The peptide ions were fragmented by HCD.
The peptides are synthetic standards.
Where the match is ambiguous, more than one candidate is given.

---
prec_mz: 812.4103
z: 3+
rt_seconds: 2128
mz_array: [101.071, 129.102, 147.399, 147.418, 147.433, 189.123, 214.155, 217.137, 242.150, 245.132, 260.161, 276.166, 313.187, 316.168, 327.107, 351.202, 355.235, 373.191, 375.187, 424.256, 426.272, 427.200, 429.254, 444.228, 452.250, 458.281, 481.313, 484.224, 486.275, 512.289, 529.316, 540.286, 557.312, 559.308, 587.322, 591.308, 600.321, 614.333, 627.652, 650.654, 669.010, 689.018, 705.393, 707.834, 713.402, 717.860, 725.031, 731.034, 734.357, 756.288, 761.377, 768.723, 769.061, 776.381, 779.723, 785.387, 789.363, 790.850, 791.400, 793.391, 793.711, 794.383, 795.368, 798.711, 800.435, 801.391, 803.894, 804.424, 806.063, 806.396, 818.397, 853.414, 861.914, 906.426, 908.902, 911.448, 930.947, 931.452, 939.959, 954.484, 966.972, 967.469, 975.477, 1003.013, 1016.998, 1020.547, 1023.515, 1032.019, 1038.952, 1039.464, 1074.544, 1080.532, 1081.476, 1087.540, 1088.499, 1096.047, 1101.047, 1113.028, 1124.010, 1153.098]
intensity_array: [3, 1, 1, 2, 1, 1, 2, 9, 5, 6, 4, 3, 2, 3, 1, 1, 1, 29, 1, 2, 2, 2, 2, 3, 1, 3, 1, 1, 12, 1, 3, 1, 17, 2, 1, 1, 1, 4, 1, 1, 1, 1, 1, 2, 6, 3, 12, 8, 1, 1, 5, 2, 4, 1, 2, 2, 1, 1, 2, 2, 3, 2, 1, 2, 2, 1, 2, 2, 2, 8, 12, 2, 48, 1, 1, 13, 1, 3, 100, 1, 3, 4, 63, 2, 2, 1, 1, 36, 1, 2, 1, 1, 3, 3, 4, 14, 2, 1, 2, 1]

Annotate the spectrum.
y2 at 276.166, y5 at 591.308, y7 at 804.424, y11 2+ at 587.322, y13 2+ at 717.860, y14 2+ at 761.377, y15 2+ at 818.397, y16 2+ at 861.914, y17 2+ at 911.448, y18 2+ at 939.959, y19 2+ at 975.477, y20 2+ at 1032.019, y21 2+ at 1096.047, y21 3+ at 731.034, b2 at 245.132, b3 at 373.191, b4 at 486.275, b5 at 557.312, b6 at 614.333, b7 at 713.402, b8 at 800.435, b21 2+ at 1080.532, y18-H2O 2+ at 930.947, y18-NH3 2+ at 931.452, y19-NH3 2+ at 966.972, y20-NH3 2+ at 1023.515, y21-NH3 2+ at 1087.540, b5-NH3 at 540.286, a2 at 217.137, a4 at 458.281, a5 at 529.316, internal LQ-CO at 214.155, internal LQ at 242.150, internal QLA at 313.187, internal LQL at 355.235, internal LQLA at 426.272, immonium Q at 101.071, y19-NH3 2+ M+1 at 967.469

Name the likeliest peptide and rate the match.
1. MLQLAGVSNSTC[Carbamidomethyl]GGVRNVSVETR	99%